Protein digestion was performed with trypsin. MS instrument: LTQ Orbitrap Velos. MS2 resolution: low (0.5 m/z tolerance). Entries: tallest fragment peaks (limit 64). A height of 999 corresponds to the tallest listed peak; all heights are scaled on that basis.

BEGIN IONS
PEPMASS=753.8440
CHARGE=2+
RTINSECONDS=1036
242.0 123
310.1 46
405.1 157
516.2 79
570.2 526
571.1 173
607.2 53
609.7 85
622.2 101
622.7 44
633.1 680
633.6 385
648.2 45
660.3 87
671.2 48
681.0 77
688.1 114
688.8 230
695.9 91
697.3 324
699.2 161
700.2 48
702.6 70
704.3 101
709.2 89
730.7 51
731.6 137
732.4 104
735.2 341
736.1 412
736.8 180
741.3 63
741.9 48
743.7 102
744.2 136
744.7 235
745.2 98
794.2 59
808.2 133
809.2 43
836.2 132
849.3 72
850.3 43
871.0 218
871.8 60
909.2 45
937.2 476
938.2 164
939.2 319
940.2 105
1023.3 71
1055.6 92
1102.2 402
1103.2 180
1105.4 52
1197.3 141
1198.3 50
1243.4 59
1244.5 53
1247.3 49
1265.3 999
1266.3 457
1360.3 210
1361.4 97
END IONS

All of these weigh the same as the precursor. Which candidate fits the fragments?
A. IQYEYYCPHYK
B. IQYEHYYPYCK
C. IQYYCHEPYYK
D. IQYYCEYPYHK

C. The b and y ions that match come to 10 for A, 10 for B, 17 for C and 11 for D.

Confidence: strong, 90%
Annotated peaks: b2 = 242.0; y2 = 310.1; b3 = 405.1; y4 = 570.2; y4 M+1 = 571.1; y9++ = 633.1; b5 = 671.2; y10-H2O++ = 688.1; y10++ = 697.3; y5 = 699.2; y5 M+1 = 700.2; parent-H2O++ = 744.7; b6 = 808.2; b6 M+1 = 809.2; y6 = 836.2; a7 = 909.2; b7 = 937.2; b7 M+1 = 938.2; y7 = 939.2; y7 M+1 = 940.2; y8 = 1102.2; y8 M+1 = 1103.2; b9 = 1197.3; b9 M+1 = 1198.3; y9-H2O = 1247.3; y9 = 1265.3; y9 M+1 = 1266.3; b10 = 1360.3; b10 M+1 = 1361.4